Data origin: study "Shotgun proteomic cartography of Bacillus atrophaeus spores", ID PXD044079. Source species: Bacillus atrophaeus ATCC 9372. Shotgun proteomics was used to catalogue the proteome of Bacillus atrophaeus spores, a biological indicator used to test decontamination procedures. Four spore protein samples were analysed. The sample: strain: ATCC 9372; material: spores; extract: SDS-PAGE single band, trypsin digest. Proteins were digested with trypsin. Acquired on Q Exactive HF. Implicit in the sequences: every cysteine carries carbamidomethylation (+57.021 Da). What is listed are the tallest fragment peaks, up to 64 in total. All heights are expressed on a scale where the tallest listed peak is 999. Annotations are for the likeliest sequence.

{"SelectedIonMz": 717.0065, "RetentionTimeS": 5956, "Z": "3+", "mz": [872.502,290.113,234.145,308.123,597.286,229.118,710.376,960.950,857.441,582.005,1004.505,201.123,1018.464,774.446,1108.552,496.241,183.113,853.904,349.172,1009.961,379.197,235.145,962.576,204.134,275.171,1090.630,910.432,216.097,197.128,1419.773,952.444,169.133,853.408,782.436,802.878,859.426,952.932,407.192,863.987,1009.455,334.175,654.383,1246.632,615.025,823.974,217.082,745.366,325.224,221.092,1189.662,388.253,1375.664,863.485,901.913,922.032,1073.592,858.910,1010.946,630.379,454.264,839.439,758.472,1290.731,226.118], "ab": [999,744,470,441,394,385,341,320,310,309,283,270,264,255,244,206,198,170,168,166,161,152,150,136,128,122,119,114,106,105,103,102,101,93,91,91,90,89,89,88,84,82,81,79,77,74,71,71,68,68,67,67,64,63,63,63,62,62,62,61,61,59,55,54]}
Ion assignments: 234.145 = y2 +SK | 349.172 = y3 +D | 496.241 = y4 +F | 597.286 = y5 +T | 710.376 = y6 +L | 857.441 = y7 +F | 1004.505 = y8 +F | 1246.632 = y10 +NK | 745.366 = y12++ +NE | 802.878 = y13++ +D | 853.408 = y14++ +T | 910.432 = y15++ +N | 960.950 = y16++ +T | 1018.464 = y17++ +D | 229.118 = b2 +ID | 839.439 = y7-H2O | 901.913 = y15-NH3++ | 952.444 = y16-NH3++ | 1009.455 = y17-H2O++ | 1009.961 = y17-NH3++ | 201.123 = a2 | 216.097 = int TN | 217.082 = int DT | 853.904 = y14++ isotope
Top hit: IDTNTDNENKFFLTFDSK - very high, 99%
Molecular formula: C95H141N23O34; Theoretical neutral mass: 2148.0011 Da; Intensity explained: 44%; Cleavages seen: 14 of 17; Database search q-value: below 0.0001; From protein: Cytochrome c oxidase subunit 2 (BATR1942_05220, A0ABM5LVZ4); Protein positions: 187-204; Stretches of unproven order: N7-E8, N9-K10, S17-K18
Probable co-eluting peptide: GSYVPVKETVQGFKEILAGK/3 at m/z 717.40, with 204.134 = y2 | 275.171 = y3 | 308.123 = b3 | 388.253 = y4 | 407.192 = b4 | 630.379 = y6 | 758.472 = y7 | 1090.630 = y10 | 1419.773 = y13